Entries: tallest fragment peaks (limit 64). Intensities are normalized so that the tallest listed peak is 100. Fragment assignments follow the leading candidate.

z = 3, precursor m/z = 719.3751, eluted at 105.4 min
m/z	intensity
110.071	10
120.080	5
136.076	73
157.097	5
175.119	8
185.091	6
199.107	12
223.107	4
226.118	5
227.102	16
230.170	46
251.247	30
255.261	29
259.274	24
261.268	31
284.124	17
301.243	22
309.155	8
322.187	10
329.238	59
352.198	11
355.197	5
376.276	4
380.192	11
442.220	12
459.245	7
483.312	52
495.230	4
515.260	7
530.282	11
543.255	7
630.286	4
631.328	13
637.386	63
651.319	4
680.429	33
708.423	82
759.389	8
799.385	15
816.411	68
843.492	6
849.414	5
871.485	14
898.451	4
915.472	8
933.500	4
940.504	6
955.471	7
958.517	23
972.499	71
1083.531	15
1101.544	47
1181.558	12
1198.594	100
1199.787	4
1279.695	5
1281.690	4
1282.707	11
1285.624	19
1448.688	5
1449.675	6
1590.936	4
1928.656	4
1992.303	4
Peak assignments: 175.119 is y1 | 322.187 is y2 | 459.245 is y3 | 530.282 is y4 | 631.328 is y5 | 759.389 is y6 | 816.411 is y7 | 915.472 is y8 | 972.499 is y9 | 1101.544 is y10 | 1198.594 is y11 | 1285.624 is y12 | 1448.688 is y13 | 329.238 is b1 | 483.312 is b3 | 637.386 is b5 | 708.423 is b6 | 871.485 is b7 | 958.517 is b8 | 442.220 is y3-17 | 799.385 is y7-17 | 898.451 is y8-17 | 955.471 is y9-17 | 1083.531 is y10-18 | 1181.558 is y11-17 | 940.504 is b8-18 | 301.243 is a1 | 680.429 is a6 | 843.492 is a7 | 157.097 is int GV | 185.091 is int SP | 199.107 is int PE-28 | 226.118 is int PGA | 227.102 is int PE | 284.124 is int PEG | 309.155 is int PGPG | 380.192 is int PGPGA | 543.255 is int PGPGAY | 110.071 is imm. H | 120.080 is imm. F | 136.076 is imm. Y | 230.170 is tag ion
Peptide matches:
1. [TMT6plex]-VPGPGAYSPEGVGQTAHFR, probability 99%
Elemental formula: C94[13C]4H147N26[15N]O28
Calculated mass: 2155.1013 Da
Precursor error: +1.0 ppm
Explained intensity: 83%
Backbone bonds with an ion: 16 of 18
From protein: Outer dense fiber protein 3 (MGAL_10B080979, A0A8B6DGA0)
Taxon: Mytilus galloprovincialis
Neutral mass: 2155.103 Da
Order taken from the database: P2-G3, P4-G5

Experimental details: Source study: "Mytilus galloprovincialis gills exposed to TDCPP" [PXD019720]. The biological source of the sample is Mytilus galloprovincialis. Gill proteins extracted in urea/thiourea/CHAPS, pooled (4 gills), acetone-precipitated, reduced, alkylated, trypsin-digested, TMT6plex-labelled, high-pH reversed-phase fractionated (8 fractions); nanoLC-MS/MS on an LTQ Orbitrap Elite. Conditions of this sample: run type: fraction series; material: gills; mixed conditions: control, solvent control (acetone) and TDCPP 10 µg/L at 7 and 28 days; extract: high pH reversed-phase peptide fraction; fraction: fraction 5. The protease here was trypsin. Measurements were performed with LTQ Orbitrap Elite as the instrument.